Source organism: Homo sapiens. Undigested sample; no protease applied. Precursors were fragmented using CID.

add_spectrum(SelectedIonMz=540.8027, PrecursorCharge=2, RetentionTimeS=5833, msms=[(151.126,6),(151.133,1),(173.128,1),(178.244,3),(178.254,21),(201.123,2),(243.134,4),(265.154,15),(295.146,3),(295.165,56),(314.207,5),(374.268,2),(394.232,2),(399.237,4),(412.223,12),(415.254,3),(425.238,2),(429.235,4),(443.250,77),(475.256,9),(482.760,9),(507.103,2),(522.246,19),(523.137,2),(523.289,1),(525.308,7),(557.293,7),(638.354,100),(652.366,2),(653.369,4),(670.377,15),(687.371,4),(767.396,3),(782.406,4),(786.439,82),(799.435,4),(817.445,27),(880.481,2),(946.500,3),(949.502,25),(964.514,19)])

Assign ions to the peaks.
a2 = 173.128 | b2 = 201.123 | LE internal = 243.134 | y2 = 295.165 | b3 = 314.207 | y3 = 394.232 | a4 = 415.254 | b4-H2O = 425.238 | b4 = 443.250 | y4-H2O = 523.289 | y5 = 638.354 | b6 = 687.371 | y6 = 767.396 | b7 = 786.439 | y7 = 880.481 | b8 = 949.502

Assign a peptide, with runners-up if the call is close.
{"SLLEPFVYL": 0.99}
Likely also present: SVIEQLFFV [z=2] - y2 = 265.154 | y3 = 412.223 | b4 = 429.235 | y4 = 525.308 | b5 = 557.293 | y5 = 653.369 | b6 = 670.377 | y6 = 782.406 | b7 = 817.445 | b8 = 964.514